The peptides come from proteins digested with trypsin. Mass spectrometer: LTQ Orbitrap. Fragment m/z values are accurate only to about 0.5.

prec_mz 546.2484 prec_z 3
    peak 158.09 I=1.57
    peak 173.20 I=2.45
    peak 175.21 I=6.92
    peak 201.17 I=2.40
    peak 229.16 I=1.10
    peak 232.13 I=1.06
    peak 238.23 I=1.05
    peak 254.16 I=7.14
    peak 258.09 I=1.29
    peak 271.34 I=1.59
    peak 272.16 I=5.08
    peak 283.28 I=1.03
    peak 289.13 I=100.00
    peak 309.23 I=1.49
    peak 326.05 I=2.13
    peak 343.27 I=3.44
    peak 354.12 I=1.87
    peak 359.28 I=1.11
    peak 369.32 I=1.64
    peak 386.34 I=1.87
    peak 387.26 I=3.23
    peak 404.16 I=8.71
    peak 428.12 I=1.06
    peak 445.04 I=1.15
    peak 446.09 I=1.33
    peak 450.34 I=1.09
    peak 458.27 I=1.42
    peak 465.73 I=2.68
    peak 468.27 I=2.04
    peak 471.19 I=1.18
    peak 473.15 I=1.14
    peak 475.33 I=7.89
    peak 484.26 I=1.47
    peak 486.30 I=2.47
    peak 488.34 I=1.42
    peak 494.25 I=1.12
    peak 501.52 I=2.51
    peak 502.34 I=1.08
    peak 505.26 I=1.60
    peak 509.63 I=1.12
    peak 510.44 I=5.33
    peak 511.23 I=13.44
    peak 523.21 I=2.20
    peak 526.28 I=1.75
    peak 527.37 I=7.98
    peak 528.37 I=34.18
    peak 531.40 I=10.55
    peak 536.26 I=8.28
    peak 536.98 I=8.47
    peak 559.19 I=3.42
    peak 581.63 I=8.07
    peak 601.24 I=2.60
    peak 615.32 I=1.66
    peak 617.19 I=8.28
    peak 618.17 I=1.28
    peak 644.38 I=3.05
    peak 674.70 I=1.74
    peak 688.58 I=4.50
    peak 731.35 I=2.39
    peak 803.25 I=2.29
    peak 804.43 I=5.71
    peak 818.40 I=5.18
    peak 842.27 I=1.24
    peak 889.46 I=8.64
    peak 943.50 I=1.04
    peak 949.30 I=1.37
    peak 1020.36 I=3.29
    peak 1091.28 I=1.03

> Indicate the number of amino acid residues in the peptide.
Residues: 20.

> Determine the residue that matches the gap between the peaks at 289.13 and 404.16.
The peaks are 115.03 apart, matching aspartate (D) with residue mass 115.03.

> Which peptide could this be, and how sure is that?
GGYGGLGGGSDAAAAADGGR [99%]

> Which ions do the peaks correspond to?
175.21 (y1), 289.13 (y3), 404.16 (y4), 617.19 (y7), 1020.36 (b13), 581.63 (b15 2+), 272.16 (y3-NH3), 387.26 (y4-NH3), 528.37 (y6-H2O), 601.24 (b8-H2O), 618.17 (y7 isotope)

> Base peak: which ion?
The peak at m/z 289.13 is assigned to y3, which represents the last 3 residues (GGR), charge 1+.

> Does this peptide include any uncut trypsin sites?
No.